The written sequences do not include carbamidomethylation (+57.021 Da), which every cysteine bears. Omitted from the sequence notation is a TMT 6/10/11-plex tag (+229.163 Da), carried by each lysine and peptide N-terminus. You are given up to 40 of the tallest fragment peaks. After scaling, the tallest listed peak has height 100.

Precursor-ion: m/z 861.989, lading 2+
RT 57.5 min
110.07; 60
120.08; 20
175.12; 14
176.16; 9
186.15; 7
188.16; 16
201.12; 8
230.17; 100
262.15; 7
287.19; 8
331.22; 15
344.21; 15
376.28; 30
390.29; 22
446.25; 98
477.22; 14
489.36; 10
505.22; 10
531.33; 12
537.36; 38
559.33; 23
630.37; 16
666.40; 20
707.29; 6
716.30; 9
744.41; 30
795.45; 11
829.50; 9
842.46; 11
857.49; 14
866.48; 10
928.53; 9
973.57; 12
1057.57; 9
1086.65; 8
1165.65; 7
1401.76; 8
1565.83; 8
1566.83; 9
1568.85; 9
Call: unidentified

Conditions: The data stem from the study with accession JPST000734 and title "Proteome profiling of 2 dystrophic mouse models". This sample is of Mus musculus origin. Conditions of this sample: strain: C57BL/6 background; material: tibialis anterior muscle; health: mixed: healthy and Duchenne muscular dystrophy models; time: 16 weeks of age; multiplexed genotypes: wild type, mdx, mdx52 (3 mice each); fraction: IEF fraction 59. Proteolysis: trypsin. The mass spectrometer used was Q Exactive, with HCD as the fragmentation method.